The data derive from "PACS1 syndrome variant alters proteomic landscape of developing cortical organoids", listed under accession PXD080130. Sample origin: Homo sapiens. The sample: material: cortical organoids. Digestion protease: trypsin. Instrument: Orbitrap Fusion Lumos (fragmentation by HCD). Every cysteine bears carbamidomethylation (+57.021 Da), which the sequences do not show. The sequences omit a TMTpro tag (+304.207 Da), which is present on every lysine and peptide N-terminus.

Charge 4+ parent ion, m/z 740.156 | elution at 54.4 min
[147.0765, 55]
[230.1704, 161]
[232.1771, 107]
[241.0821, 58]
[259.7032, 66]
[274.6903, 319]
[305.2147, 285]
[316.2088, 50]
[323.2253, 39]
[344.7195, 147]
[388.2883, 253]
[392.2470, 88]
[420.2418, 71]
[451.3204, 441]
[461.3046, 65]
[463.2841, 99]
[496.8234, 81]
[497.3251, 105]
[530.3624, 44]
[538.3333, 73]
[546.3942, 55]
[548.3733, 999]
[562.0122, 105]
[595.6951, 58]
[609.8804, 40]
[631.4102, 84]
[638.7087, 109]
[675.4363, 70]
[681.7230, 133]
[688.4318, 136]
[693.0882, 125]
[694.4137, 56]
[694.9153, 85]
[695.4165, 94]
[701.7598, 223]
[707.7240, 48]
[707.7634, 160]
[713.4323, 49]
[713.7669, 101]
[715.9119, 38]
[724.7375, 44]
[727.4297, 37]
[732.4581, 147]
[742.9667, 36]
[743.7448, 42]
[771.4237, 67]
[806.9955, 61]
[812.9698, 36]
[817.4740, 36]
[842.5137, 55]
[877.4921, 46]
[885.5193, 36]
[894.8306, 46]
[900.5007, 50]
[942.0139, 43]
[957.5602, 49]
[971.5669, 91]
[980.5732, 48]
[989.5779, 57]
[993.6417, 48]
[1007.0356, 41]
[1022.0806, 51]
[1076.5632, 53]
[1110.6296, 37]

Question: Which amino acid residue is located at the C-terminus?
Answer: Lysine [K].

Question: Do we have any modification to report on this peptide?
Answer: Yes, it is modified: phosphorylation on T14.

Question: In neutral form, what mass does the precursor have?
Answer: 2956.595 Da, i.e. (m/z − 1.00728) × 4.

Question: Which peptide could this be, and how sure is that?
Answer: DKKAEGAATEEEGT(ph)PK
P(correct): 0.99
Other possibilities: none

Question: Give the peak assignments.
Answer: 274.6903 is y(2)²⁺ | 305.2147 is whole tag | 316.2088 is y(3)-H3PO4²⁺ | 344.7195 is y(4)-H3PO4²⁺ | 392.2470 is a(1) | 420.2418 is b(1) | 451.3204 is y(1) | 530.3624 is y(2)-H2O | 538.3333 is b(7)³⁺ | 548.3733 is y(2) | 562.0122 is b(8)³⁺ | 595.6951 is b(9)³⁺ | 631.4102 is y(3)-H3PO4 | 638.7087 is b(10)³⁺ | 681.7230 is b(11)³⁺ | 688.4318 is y(4)-H3PO4 | 724.7375 is b(12)³⁺ | 742.9667 is b(5)²⁺ | 743.7448 is b(13)³⁺ | 806.9955 is b(7)²⁺ | 817.4740 is y(5)-H3PO4 | 842.5137 is b(8)²⁺ | 957.5602 is b(10)²⁺ | 1022.0806 is b(11)²⁺

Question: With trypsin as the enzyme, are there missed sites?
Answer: 2, located after K2 and K3.

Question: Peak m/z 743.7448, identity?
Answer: Ion: b(13)³⁺. m/z: 743.7448. Corresponds to the first 13 residues (DKKAEGAATEEEG), charge 3+.